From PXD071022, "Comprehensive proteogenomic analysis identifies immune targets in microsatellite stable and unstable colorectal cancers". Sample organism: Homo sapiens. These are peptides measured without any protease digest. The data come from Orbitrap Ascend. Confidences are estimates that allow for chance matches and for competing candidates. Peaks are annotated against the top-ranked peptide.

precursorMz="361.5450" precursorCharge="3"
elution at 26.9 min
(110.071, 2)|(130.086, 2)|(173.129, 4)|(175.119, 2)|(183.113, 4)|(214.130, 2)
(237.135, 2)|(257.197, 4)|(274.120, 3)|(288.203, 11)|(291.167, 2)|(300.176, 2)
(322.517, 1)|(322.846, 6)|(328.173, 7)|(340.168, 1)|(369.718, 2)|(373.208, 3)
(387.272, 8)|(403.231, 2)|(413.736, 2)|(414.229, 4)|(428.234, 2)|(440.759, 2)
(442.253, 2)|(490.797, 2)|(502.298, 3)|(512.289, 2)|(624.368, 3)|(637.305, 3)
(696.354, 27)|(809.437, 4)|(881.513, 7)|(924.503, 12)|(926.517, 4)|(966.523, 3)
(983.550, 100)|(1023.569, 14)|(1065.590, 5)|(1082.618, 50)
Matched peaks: 387.272: y3 +LRV; 502.298: y4 +D; 926.517: y8; 214.130: b2 +RG; 328.173: b3 +N; 291.167: b5 2+ +PR; 696.354: b6 +D; 809.437: b7 +L; 369.718: y6-NH3 2+; 340.168: b6-NH3 2+; 300.176: a3; 1082.618: precursor
Assignment: RGNPRDLRV
Est. probability: 99%
Elemental formula: C44H79N19O13; Calculated monoisotopic mass: 1081.6105 Da; Precursor error: +2.5 ppm; Share of listed intensity explained: 35%; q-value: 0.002; Protein match: Collagen alpha-1(XII) chain (COL12A1, Q99715); Location: 814-822; Species: Homo sapiens